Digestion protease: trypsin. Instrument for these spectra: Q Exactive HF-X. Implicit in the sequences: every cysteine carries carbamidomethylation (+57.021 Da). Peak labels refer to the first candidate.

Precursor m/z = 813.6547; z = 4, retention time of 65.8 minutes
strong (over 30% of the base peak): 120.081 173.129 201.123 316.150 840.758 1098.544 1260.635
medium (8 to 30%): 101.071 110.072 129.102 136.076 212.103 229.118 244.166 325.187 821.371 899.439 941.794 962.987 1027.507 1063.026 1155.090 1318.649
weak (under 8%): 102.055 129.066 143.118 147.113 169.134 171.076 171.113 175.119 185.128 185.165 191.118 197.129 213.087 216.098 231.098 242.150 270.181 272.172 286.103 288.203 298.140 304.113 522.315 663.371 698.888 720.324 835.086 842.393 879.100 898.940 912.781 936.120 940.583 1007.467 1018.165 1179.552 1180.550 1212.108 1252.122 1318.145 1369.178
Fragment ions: 173.129: a2, 201.123: b2, 316.150: b3, 840.758: y22 3+, 120.081: Imm-F, 1098.544: y19 2+, 1260.635: y22 2+, 1063.026: y18 2+, 229.118: internal LD, 212.103: internal PN, 821.371: y7, 941.794: y25 3+, 1027.507: y17 2+, 1155.090: y20 2+, 962.987: y16 2+, 325.187: internal PNL, 899.439: y15 2+ isotope, 1318.649: y23 2+ isotope, 101.071: Imm-Q, 898.940: y15 2+, 879.100: y23 3+, 842.393: y14 2+, 1212.108: y21 2+, 912.781: y24 3+, 102.055: Imm-E, 286.103: internal STD-H2O, 720.324: y6, 1318.145: y23 2+, 175.119: y1, 298.140: b3-H2O, 213.087: internal DP, 1252.122: y22-NH3 2+, 304.113: internal STD, 185.128: internal LA, 1007.467: y9, 216.098: internal QS
Matches:
1) SLDLSTDPNLAAEKINRFMQSVTGWNMGR, 0.99
PTMs: none | Formula: C139H223N41O45S2 | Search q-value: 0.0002 | Precursor neutral mass: 3250.590 Da | Residues the ladder does not order: S1-L2, N16-Q20, S21-V22, G24-G28